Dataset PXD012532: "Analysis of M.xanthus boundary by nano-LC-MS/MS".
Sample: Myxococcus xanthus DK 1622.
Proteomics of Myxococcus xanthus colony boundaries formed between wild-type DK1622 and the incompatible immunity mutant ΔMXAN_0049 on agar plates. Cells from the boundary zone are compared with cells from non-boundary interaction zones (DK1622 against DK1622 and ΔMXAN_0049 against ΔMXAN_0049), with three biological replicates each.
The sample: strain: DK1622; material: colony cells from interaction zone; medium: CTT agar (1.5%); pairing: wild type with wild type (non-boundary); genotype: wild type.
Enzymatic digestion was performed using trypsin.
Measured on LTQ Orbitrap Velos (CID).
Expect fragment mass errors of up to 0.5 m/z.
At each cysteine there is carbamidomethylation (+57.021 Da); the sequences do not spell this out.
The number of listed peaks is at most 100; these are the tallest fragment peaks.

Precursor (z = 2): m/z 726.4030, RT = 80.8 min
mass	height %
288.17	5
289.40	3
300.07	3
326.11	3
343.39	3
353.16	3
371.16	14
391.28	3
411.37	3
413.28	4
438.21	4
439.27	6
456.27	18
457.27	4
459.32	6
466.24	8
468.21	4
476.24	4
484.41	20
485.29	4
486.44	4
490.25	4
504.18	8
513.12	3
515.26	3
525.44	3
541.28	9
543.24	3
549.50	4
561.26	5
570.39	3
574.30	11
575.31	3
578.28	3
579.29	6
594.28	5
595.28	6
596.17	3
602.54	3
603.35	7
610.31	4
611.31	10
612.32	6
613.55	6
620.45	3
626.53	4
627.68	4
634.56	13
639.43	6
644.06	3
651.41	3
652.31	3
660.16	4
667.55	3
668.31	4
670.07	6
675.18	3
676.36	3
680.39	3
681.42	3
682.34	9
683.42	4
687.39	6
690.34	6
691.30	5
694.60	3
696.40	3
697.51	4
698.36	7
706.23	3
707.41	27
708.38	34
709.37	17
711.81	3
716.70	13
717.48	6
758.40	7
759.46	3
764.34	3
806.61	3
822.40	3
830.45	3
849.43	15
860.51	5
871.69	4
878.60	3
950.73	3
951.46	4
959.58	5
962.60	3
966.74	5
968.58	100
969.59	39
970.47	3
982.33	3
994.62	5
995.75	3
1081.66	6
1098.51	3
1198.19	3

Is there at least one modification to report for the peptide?
No reportable modification.

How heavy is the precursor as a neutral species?
First m/z − 1.00728, then × 2: 1450.791 Da.

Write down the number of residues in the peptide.
Number of residues: 13.

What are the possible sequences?
LAADIPLAIDHFR 0.99

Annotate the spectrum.
353.16 = b4-H2O; 371.16 = b4; 456.27 = a5; 459.32 = y3; 466.24 = b5-H2O; 484.41 = b5; 485.29 = b5 isotope; 541.28 = y9(2+); 574.30 = y4; 575.31 = y4 isotope; 634.56 = y11(2+); 687.39 = y5; 758.40 = y6; 759.46 = y6 isotope; 860.51 = b9-H2O; 878.60 = b9; 968.58 = y8; 969.59 = y8 isotope; 1081.66 = y9

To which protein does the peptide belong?
Aldehyde dehydrogenase family protein (MXAN_5040, Q1D2C8), residues 114 to 126.

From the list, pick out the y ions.
y3, y4, y5, y6, y8, y9 and y11.

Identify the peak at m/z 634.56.
m/z 634.56 = y11(2+); the last 11 residues (ADIPLAIDHFR), charge 2+.